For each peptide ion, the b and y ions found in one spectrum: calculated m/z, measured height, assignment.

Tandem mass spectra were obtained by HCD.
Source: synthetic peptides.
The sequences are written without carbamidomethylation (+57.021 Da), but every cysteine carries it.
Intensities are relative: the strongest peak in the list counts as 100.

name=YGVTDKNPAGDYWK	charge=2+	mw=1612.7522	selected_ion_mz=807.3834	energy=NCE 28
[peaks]
147.113   32% (y1), 221.092   28% (b2), 320.160   21% (b3), 333.192   45% (y2), 421.208   14% (b4), 496.255   46% (y3),
536.235   28% (b5), 539.769   5% (y9²⁺), 559.759   15% (b11²⁺), 641.291   9% (b12²⁺), 647.807   43% (y11²⁺), 664.330   22% (b6),
668.304   27% (y5), 697.341   24% (y12²⁺), 725.852   41% (y13²⁺), 734.331   10% (b13²⁺), 739.341   5% (y6), 778.373   51% (b7),
836.394   100% (y7), 946.463   13% (b9), 950.437   65% (y8), 1078.532   29% (y9), 1118.511   32% (b11), 1193.559   30% (y10),
1281.575   32% (b12), 1294.606   28% (y11), 1467.654   9% (b13)

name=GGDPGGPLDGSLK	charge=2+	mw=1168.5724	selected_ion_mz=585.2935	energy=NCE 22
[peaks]
115.050   1% (b2), 147.113   1% (y1), 230.077   4% (b3), 260.197   1% (y2), 327.130   2% (b4), 347.229   1% (y3),
365.211   1% (y7²⁺), 384.151   2% (b5), 393.721   1% (y8²⁺), 404.250   2% (y4), 441.173   4% (b6), 470.759   100% (y10²⁺),
519.277   2% (y5), 528.272   11% (y11²⁺), 556.783   1% (y12²⁺), 632.361   1% (y6), 651.310   1% (b8), 729.414   5% (y7),
766.337   1% (b9), 786.436   4% (y8), 823.358   1% (b10), 843.457   5% (y9), 910.390   1% (b11), 940.510   7% (y10),
1023.474   1% (b12), 1055.537   1% (y11)

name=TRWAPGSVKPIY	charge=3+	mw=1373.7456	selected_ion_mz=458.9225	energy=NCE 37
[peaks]
182.081   45% (y1), 222.621   3% (b3²⁺), 258.156   42% (b2), 306.666   1% (b5²⁺), 392.218   33% (y3), 430.747   3% (y8²⁺),
444.235   31% (b3), 515.273   100% (b4), 520.313   17% (y4), 540.801   14% (b10²⁺), 669.347   14% (b6), 706.413   2% (y6),
756.379   12% (b7), 763.435   6% (y7), 855.447   12% (b8), 860.488   2% (y8), 983.542   14% (b9)

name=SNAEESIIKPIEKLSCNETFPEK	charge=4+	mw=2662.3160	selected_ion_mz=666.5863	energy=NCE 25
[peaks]
147.113   5% (y1), 187.108   2% (y3²⁺), 202.082   32% (b2), 273.119   7% (b3), 373.208   5% (y3), 402.162   2% (b4),
564.615   4% (y14³⁺), 607.313   3% (y15³⁺), 621.324   3% (y5), 638.659   2% (b17³⁺), 645.008   3% (y16³⁺), 681.674   2% (b18³⁺),
682.703   4% (y17³⁺), 711.714   24% (y18³⁺), 754.728   54% (y19³⁺), 797.742   25% (y20³⁺), 821.421   100% (y21³⁺), 846.419   19% (y14²⁺),
859.435   8% (y22³⁺), 864.410   3% (y7), 910.467   5% (y15²⁺), 967.009   2% (y16²⁺), 1022.007   2% (b18²⁺), 1111.472   3% (y9)

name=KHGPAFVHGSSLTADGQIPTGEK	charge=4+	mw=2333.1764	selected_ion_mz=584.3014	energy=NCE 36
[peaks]
147.113   9% (y1), 276.155   2% (y2), 323.183   2% (b3), 333.177   14% (y3), 434.225   16% (y4), 437.738   2% (b8²⁺),
491.272   1% (b5), 509.764   4% (b10²⁺), 531.277   100% (y5), 553.281   16% (b11²⁺), 609.823   12% (b12²⁺), 638.341   4% (b6),
644.361   20% (y6), 660.346   11% (b13²⁺), 695.865   5% (b14²⁺), 737.409   6% (b7), 753.378   13% (b15²⁺), 772.420   2% (y7),
781.889   6% (b16²⁺), 829.441   7% (y8), 845.918   4% (b17²⁺), 874.468   4% (b8), 944.468   2% (y9)

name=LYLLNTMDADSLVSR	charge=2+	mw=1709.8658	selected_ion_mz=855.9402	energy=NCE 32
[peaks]
175.119   6% (y1), 262.151   9% (y2), 277.155   100% (b2), 361.219   6% (y3), 390.239   44% (b3), 474.303   3% (y4),
503.323   3% (b4), 561.336   24% (y5), 617.366   1% (b5), 661.324   1% (y12²⁺), 676.362   8% (y6), 718.413   1% (b6),
747.400   24% (y7), 862.427   29% (y8), 993.467   31% (y9), 1094.515   32% (y10), 1208.558   58% (y11), 1321.642   29% (y12),
1434.726   11% (y13)

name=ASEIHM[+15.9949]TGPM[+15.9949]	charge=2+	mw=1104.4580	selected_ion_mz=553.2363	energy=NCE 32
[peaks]
159.076   16% (b2), 166.053   74% (y1), 263.106   100% (y2), 288.119   8% (b3), 320.127   23% (y3), 401.203   9% (b4),
421.175   5% (y4), 422.187   6% (b8²⁺), 517.718   3% (y9²⁺), 538.262   17% (b5), 568.211   5% (y5), 685.297   15% (b6),
705.269   12% (y6), 786.345   8% (b7), 818.354   9% (y7), 843.367   34% (b8), 947.396   9% (y8), 1034.428   4% (y9)

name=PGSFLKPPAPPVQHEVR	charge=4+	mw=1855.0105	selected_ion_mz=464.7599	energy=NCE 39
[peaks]
155.081   19% (b2), 175.119   17% (y1), 242.114   29% (b3), 270.648   6% (y4²⁺), 274.187   29% (y2), 321.179   2% (y8³⁺),
364.211   8% (b7²⁺), 377.209   5% (y10³⁺), 384.212   3% (y6²⁺), 389.182   16% (b4), 403.230   12% (y3), 409.560   2% (y11³⁺),
412.737   3% (b8²⁺), 432.738   29% (y7²⁺), 448.255   14% (b9²⁺), 481.264   100% (y8²⁺), 485.270   1% (b14³⁺), 496.782   2% (b10²⁺),
502.266   5% (b5), 516.783   3% (y9²⁺), 540.289   24% (y4), 561.307   1% (b16³⁺), 565.309   2% (y10²⁺), 613.836   7% (y11²⁺),
630.361   13% (b6), 668.347   23% (y5), 677.883   1% (y12²⁺), 727.401   1% (b14²⁺), 727.414   1% (b7), 767.416   12% (y6),
824.466   1% (b8), 864.469   45% (y7), 895.504   2% (b9), 961.521   21% (y8), 1032.558   6% (y9), 1129.611   6% (y10)

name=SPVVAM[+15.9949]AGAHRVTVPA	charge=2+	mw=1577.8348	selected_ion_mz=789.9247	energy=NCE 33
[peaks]
185.092   28% (b2), 187.108   100% (y2), 284.160   97% (b3), 286.176   8% (y3), 383.229   38% (b4), 454.259   25% (y9²⁺),
454.266   25% (b5), 547.282   20% (b11²⁺), 563.295   3% (y11²⁺), 596.816   20% (b12²⁺), 598.814   6% (y12²⁺), 601.301   8% (b6),
642.393   10% (y6), 647.340   58% (b13²⁺), 648.348   8% (y13²⁺), 672.339   7% (b7), 696.874   39% (b14²⁺), 729.360   5% (b8),
745.401   14% (b15²⁺), 746.409   7% (y15²⁺), 779.452   14% (y7), 800.397   3% (b9), 850.489   9% (y8), 907.511   39% (y9),
937.456   3% (b10), 978.548   39% (y10), 1125.583   24% (y11), 1192.625   2% (b12), 1196.620   37% (y12), 1295.689   12% (y13),
1392.742   14% (b14), 1394.757   4% (y14)